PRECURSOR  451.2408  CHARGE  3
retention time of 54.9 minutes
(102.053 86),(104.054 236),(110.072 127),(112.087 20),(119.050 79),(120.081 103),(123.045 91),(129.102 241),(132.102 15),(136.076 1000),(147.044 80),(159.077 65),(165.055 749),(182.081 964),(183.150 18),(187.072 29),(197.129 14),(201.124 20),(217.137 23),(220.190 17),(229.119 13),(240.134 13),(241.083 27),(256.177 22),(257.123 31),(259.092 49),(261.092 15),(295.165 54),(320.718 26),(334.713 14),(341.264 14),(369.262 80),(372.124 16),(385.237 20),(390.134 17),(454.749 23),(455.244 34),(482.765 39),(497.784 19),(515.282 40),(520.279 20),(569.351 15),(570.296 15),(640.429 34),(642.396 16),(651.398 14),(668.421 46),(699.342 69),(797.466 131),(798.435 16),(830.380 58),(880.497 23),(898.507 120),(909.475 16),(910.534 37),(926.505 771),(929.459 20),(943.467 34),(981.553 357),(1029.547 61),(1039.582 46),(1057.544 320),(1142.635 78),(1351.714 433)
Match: KVRQGVEEMLY
Reliability: 99%
Calculated monoisotopic mass: 1350.6966 Da
Bonds covered: 6 of 10
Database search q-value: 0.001
Protein's organism: Homo sapiens
Neutral mass: 1350.701 Da
Stretches of unproven order: K1-G5
Annotation:
ion	m/z
immonium E	102.05
immonium M	104.05
immonium R-NH3	112.09
immonium Y	136.08
y1	182.08
VE-CO internal	201.12
VE internal	229.12
EE-H2O internal	241.08
VR internal	256.18
EE internal	259.09
EM internal	261.09
y2	295.17
b6(2+)	334.71
EEM-H2O internal	372.12
EEM internal	390.13
b8-H2O(2+)	454.75
b8-NH3(2+)	455.24
b5	569.35
a6	640.43
b6-NH3	651.40
b6	668.42
b7	797.47
a8	898.51
b8-NH3	909.48
b8	926.51
a9	1029.55
b9	1057.54

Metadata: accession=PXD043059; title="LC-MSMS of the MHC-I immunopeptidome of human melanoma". This one is from Homo sapiens. The sample: extract: MHC class I immunoprecipitated peptides. The peptides under study were measured in the absence of a protease digestion step. Measurements were performed with orbitrap as the instrument.